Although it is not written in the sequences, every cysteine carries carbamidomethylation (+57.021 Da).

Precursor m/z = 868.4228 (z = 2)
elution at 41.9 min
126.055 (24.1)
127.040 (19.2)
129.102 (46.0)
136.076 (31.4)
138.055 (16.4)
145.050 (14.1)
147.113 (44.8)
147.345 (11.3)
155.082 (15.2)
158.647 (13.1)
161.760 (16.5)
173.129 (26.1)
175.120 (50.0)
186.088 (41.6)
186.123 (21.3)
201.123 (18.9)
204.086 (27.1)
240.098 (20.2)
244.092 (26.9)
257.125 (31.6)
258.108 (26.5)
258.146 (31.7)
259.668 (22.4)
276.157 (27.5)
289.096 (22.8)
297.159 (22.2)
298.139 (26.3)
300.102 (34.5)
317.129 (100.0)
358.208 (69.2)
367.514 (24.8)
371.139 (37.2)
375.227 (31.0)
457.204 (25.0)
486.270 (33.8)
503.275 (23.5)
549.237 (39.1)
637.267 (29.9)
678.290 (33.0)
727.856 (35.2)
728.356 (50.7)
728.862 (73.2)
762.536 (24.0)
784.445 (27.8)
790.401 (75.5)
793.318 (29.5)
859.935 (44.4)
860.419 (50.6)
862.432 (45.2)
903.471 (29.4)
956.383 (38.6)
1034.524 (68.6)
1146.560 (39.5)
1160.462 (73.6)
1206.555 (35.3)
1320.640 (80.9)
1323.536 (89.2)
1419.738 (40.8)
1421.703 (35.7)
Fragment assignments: y1 +K at 147.113, y2 +E at 276.157, y3 +V at 375.227, y4 +Q at 503.275, y7 +SAE at 790.401, y8 +L at 903.471, y9 +M at 1034.524, y12 +GTQ at 1320.640, y13 +V at 1419.738, b2 +QG at 186.088, b3 +M at 317.129, y1-H2O at 129.102, y2-H2O at 258.146, b3-NH3 at 300.102
Top candidate: QGMVGTQMLSAEQVEK
Assignment confidence: confident, 99%
Chemical formula: C71H122N20O26S2 | Calculated mass: 1734.8281 Da | Matched intensity: 31% | Bond coverage: 10 of 15 | Measured neutral mass: 1734.831 Da | Order taken from the database: Q1-G2, G5-Q7, S10-E12

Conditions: Apparently 1 µg total protein injected on a Q Exactive with a 12 cm column at room temperature; acetic acid may have been used in extraction. Digest: trypsin. The fragmentation method was HCD.